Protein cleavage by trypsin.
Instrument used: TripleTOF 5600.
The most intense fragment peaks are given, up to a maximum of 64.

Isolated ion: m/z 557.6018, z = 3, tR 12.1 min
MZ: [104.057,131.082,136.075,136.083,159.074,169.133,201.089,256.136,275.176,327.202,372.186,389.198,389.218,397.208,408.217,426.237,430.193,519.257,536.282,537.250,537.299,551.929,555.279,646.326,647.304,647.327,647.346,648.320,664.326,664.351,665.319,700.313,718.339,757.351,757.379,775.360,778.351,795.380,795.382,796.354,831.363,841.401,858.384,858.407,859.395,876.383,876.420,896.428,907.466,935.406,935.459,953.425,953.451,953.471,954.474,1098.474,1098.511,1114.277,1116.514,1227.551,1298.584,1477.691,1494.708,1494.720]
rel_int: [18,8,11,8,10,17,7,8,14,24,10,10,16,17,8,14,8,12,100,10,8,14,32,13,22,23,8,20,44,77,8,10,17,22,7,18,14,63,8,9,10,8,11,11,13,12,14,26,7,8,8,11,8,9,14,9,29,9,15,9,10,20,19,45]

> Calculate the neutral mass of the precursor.
A neutral mass of 1669.784 Da follows from (m/z − 1.00728) × 3.

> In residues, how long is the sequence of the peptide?
Number of residues: 16.

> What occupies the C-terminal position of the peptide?
Lysine (K)

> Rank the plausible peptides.
1) TGPVAEYGTMQFNGAK | confident, 99%

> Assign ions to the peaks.
y5	536.282
y6	664.351
b6	555.279
y10-H2O	1098.511
y8	896.428
b8-H2O	757.351
y6-NH3	647.304
y14-H2O	1494.708
b8	775.360
b7	718.339
PVAE internal	397.208
y4	389.218
y10	1116.514
b9	876.420
y3	275.176
p-NH3^3+	551.929
y7-NH3	778.351
b5	426.237
y5-NH3	519.257
b9-H2O	858.407
immonium Y	136.075
b2	159.074
y4-NH3	372.186
y12-H2O	1298.584
y11-H2O	1227.551
a2	131.082
b5-H2O	408.217
y9	953.451
y9-H2O	935.459
y7	795.382
AE internal	201.089

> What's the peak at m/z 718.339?
At m/z 718.339 the ion is b7, which denotes the first 7 residues (TGPVAEY), charge 1+.

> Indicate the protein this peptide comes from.
L-leucine-binding protein /L-isoleucine-binding protein /L-valine-binding protein (SAMN05444505_101167, A0AB37ZE62), residues 39 to 54 (shared; other genes: 5).

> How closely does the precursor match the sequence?
The error is +3.9 ppm, given a calculated m/z of 557.5996.